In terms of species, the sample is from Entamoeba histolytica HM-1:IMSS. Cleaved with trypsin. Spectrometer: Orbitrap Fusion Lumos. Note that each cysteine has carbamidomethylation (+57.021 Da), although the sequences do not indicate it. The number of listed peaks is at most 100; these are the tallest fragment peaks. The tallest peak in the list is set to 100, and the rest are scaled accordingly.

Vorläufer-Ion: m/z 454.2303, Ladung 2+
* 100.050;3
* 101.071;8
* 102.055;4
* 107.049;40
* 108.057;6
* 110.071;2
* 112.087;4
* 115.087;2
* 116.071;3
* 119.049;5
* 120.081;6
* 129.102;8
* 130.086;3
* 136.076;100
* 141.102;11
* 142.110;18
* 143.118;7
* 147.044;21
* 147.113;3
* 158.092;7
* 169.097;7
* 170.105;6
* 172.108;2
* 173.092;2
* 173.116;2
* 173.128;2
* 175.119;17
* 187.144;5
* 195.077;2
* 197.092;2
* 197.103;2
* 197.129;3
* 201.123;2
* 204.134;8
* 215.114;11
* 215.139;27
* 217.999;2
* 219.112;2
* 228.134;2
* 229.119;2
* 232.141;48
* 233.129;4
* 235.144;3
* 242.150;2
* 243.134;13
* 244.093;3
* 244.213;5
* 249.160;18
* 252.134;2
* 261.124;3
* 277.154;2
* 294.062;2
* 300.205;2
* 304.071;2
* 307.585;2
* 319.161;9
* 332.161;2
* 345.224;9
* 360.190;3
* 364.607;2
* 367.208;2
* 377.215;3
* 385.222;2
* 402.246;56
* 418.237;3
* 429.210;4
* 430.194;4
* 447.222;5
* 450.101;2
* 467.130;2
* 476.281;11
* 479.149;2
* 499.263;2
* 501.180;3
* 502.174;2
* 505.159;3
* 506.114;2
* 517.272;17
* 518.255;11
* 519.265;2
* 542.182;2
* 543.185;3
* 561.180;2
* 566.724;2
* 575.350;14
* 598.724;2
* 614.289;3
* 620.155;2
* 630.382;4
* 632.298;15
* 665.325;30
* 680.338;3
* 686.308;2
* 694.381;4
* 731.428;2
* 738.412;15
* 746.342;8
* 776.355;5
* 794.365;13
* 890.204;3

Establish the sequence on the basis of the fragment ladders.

For precursor m/z 454.2303 and charge 2+: neutral mass 906.446 Da.

y ladder from the C-terminus, baseline water + proton = 19.018:
y1 147.113: +128.095 = K
y2 204.134: +57.021 = G
y3 319.161: +115.027 = D
y4 447.222: +128.061 = Q
y5 518.255: +71.033 = A
y6 665.325: +147.070 = F
y7 794.365: +129.040 = E
What remains between the final y ion and the whole peptide (MH+)? 113.09 = L/I

Sequence matched: IEFAQDGK (theoretical mass 906.445 Da). The masses do not tell L from I, so that choice is not read from the ladders.

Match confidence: confident, 99%
Explained peaks: y6 665.33, a2 215.14, b2 243.13, y7 794.37, y5 518.26, y3 319.16, y2 204.13, y1-H2O 129.10, Imm-Q 101.07, Imm-F 120.08, y4 447.22, y7-H2O 776.36, Imm-E 102.06, y4-NH3 430.19, y4-H2O 429.21, y1 147.11, y1-NH3 130.09, b6-H2O 686.31